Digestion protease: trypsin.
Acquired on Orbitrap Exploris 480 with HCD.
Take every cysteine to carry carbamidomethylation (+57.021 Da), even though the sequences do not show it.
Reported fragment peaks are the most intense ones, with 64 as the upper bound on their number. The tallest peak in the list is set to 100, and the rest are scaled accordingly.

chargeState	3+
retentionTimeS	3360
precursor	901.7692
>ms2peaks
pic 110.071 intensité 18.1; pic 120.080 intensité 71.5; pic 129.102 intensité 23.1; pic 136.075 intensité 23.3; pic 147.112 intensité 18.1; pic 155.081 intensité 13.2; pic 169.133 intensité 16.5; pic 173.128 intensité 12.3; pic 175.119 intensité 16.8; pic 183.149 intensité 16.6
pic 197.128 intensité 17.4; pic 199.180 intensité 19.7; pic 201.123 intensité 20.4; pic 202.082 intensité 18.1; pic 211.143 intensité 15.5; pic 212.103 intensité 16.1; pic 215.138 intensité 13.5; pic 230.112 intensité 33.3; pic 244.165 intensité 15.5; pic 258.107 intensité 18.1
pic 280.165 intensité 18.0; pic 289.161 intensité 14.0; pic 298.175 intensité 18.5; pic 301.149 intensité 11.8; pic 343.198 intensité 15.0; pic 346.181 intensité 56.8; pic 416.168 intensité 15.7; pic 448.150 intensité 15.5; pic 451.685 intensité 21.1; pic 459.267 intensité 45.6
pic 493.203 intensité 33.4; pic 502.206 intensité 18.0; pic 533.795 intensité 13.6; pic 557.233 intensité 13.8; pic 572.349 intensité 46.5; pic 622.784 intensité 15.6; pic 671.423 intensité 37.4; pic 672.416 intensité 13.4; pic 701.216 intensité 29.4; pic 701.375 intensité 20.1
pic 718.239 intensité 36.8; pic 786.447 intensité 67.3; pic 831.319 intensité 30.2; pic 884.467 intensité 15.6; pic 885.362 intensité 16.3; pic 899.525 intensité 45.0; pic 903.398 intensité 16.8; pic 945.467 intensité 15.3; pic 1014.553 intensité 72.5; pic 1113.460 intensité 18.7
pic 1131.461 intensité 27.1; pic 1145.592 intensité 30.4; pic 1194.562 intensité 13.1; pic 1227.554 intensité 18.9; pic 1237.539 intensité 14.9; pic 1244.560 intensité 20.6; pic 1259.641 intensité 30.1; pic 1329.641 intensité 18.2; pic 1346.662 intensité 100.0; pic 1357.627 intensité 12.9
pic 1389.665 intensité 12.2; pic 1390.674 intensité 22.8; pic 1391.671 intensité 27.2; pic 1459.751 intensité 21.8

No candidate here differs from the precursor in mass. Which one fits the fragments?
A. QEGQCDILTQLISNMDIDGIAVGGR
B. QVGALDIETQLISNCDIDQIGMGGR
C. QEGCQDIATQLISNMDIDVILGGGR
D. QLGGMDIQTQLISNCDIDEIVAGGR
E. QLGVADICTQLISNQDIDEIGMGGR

C, which is QEGCQDIATQLISNMDIDVILGGGR. Matched b and y fragment ions: 7 for A, 2 for B, 19 for C, 4 for D and 2 for E.

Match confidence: 99%
Marked peaks: internal-IS-CO (173.128), y1 (175.119), internal-IS (201.123), internal-SN (202.082), a2 (230.112), b2 (258.107), y3 (289.161), internal-ATQ (301.149), internal-TQL (343.198), y4 (346.181), internal-SNMD (448.150), y5 (459.267), y6 (572.349), y7 (671.423), b6-NH3 (701.216), b6 (718.239), y8 (786.447), b7 (831.319), y9 (899.525), y10 (1014.553), b10-H2O (1113.460), b10 (1131.461), y11 (1145.592), b11 (1244.560), y12 (1259.641), y13-NH3 (1329.641), y13 (1346.662), b12 (1357.627), y14 (1459.751)